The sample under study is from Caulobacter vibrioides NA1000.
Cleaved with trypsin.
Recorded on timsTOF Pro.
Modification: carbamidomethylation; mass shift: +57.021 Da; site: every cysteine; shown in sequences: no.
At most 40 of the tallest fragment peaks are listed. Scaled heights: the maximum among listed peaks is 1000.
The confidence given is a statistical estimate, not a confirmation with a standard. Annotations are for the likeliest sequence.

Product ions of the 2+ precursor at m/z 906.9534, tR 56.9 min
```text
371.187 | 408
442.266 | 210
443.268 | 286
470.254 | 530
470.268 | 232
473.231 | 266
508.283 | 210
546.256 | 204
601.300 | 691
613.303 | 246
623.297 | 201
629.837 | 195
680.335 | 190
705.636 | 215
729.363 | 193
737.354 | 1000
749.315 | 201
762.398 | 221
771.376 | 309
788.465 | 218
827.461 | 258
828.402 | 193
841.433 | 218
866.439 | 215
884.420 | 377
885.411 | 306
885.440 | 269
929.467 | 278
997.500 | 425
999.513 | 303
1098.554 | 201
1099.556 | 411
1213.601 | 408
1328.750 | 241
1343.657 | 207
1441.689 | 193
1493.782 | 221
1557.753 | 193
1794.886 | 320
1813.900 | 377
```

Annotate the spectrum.
371.187	b4
442.266	a5
470.254	b5
508.283	y4
601.300	b6
680.335	y6
737.354	y7
884.420	y8
929.467	b9
997.500	y9
1098.554	y10
1343.657	y12
1557.753	y14

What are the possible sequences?
AAIDVMNTLFGGDFVSR - almost certain, 99%

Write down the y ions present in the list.
y4, y6, y7, y8, y9, y10, y12 and y14.